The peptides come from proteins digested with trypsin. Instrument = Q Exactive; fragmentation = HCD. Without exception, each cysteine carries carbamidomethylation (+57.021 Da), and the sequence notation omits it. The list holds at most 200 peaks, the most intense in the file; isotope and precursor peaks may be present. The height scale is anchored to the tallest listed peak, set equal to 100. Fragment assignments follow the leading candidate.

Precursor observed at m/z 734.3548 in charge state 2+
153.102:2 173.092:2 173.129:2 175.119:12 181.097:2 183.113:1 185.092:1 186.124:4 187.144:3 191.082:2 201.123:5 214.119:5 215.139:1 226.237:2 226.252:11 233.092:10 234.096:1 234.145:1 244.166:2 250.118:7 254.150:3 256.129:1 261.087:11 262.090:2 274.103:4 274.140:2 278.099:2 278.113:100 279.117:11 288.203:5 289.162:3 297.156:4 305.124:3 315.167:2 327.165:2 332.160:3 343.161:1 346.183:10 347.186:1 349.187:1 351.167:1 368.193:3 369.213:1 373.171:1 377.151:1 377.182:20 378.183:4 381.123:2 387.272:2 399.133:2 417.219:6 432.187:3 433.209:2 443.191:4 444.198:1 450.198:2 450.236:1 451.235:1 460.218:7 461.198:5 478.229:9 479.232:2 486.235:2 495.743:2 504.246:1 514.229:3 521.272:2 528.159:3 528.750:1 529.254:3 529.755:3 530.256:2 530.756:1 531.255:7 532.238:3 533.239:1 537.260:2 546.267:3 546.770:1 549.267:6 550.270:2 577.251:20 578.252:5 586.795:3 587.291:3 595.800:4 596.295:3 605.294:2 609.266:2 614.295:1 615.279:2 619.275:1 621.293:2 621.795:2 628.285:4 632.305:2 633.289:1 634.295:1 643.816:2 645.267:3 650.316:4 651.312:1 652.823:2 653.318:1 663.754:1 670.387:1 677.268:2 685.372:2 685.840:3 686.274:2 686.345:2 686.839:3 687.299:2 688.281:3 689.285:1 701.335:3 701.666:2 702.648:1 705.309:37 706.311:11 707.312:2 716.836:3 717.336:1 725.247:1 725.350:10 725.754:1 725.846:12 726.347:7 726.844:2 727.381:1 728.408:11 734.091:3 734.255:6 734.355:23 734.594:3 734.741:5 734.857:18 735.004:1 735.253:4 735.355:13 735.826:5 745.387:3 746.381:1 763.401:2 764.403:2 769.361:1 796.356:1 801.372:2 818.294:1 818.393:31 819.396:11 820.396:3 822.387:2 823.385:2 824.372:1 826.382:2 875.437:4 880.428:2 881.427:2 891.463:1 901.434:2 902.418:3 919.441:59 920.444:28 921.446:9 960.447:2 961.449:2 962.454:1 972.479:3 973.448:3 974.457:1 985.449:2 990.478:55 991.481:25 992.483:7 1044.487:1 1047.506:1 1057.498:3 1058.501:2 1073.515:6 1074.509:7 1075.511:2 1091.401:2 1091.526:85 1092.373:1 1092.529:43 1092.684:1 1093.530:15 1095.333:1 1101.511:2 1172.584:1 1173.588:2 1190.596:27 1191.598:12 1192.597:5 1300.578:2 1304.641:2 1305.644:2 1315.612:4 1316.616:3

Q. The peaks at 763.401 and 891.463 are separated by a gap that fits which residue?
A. The difference is 128.062, which corresponds to glutamine (Q), residue mass 128.059.

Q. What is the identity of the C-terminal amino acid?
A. The residue is arginine (R).

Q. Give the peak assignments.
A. 175.119 y1 +R; 289.162 y2 +N; 346.183 y3 +G; 417.219 y4 +A; 577.251 y5 +C; 705.309 y6 +Q; 818.393 y7 +L; 919.441 y8 +T; 990.478 y9 +A; 495.743 y9++; 1091.526 y10 +T; 546.267 y10++; 1190.596 y11 +V; 595.800 y11++; 1304.641 y12 +N; 652.823 y12++; 278.113 b2 +YN; 377.182 b3 +V; 478.229 b4 +T; 549.267 b5 +A; 650.316 b6 +T; 763.401 b7 +L; 891.463 b8 +Q; 688.281 y6-NH3; 801.372 y7-NH3; 901.434 y8-H2O; 902.418 y8-NH3; 973.448 y9-NH3; 1073.515 y10-H2O; 1074.509 y10-NH3; 537.260 y10-H2O++; 1172.584 y11-H2O; 586.795 y11-H2O++; 587.291 y11-NH3++; 643.816 y12-H2O++; 261.087 b2-NH3; 461.198 b4-NH3; 531.255 b5-H2O; 532.238 b5-NH3; 632.305 b6-H2O; 633.289 b6-NH3; 745.387 b7-H2O; 250.118 a2; 349.187 a3; 450.236 a4; 521.272 a5; 725.350 precursor-H2O++; 725.846 precursor-NH3++; 734.355 precursor++; 173.092 int(TA); 173.129 int(VT-CO); 183.113 int(VT-H2O); 186.124 int(NV-CO); 187.144 int(TL-CO); 201.123 int(VT); 214.119 int(NV); 215.139 int(TL); 256.129 int(TAT-H2O); 274.140 int(TAT); 297.156 int(NVT-H2O); 315.167 int(NVT); 262.090 b2-NH3 isotope; 279.117 b2 isotope; 347.186 y3 isotope; 378.183 b3 isotope; 479.232 b4 isotope; 533.239 b5-NH3 isotope; 546.770 y10++ isotope; 550.270 b5 isotope; 578.252 y5 isotope; 634.295 b6-NH3 isotope; 689.285 y6-NH3 isotope; 706.311 y6 isotope; 707.312 y6 2nd isotope; 726.347 precursor-NH3++ isotope; 726.844 precursor-NH3++ 2nd isotope; 734.857 precursor++ isotope; 735.355 precursor++ 2nd isotope; 764.403 b7 isotope; 819.396 y7 isotope; 820.396 y7 2nd isotope; 920.444 y8 isotope; 921.446 y8 2nd isotope; 974.457 y9-NH3 isotope; 991.481 y9 isotope; 992.483 y9 2nd isotope; 1075.511 y10-NH3 isotope; 1092.529 y10 isotope; 1093.530 y10 2nd isotope; 1173.588 y11-H2O isotope; 1191.598 y11 isotope; 1192.597 y11 2nd isotope; 1305.644 y12 isotope

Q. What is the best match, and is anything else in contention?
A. YNVTATLQCAGNR, 99%